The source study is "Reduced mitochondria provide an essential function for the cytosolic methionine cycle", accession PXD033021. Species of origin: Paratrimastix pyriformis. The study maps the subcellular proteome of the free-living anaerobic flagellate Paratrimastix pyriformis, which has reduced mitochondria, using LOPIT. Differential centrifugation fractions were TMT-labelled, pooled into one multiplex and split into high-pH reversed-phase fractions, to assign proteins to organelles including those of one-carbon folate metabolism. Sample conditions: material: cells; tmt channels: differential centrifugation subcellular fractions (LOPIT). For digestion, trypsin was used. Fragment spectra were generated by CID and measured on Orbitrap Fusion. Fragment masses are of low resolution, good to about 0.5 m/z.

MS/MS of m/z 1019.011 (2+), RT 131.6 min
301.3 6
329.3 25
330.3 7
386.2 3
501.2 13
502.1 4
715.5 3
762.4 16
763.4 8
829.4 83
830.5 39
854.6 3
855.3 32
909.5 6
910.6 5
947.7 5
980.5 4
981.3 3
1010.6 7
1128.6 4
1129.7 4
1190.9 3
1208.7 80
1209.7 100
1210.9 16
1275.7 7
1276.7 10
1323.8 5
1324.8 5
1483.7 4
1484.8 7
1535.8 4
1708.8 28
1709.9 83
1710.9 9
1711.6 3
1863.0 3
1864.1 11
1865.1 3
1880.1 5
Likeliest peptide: (tmt)-VPQC(cam)DPMAFPVLYDR
Estimated confidence: confident
Mods: a TMT 6/10/11-plex tag on the N-terminus and carbamidomethylation on C4
Molecular formula: C89[13C]4H142N21[15N]O25S2
Monoisotopic mass: 2036.0062 Da
Intensity explained: 52%
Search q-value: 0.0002
Taxon: Paratrimastix pyriformis
Order not shown by the fragments: P2-Q3, P6-M7, P10-D14
Fragment matches: 301.3 (a_1) | 329.3 (b_1) | 762.4 (y_6) | 763.4 (y_6 iso1) | 829.4 (b_5) | 830.5 (b_5 iso1) | 855.3 (y_14(2+)) | 980.5 (y_8) | 1128.6 (b_8) | 1208.7 (y_10) | 1275.7 (b_9) | 1323.8 (y_11) | 1324.8 (y_11 iso1) | 1483.7 (y_12) | 1708.8 (y_14) | 1863.0 (b_14)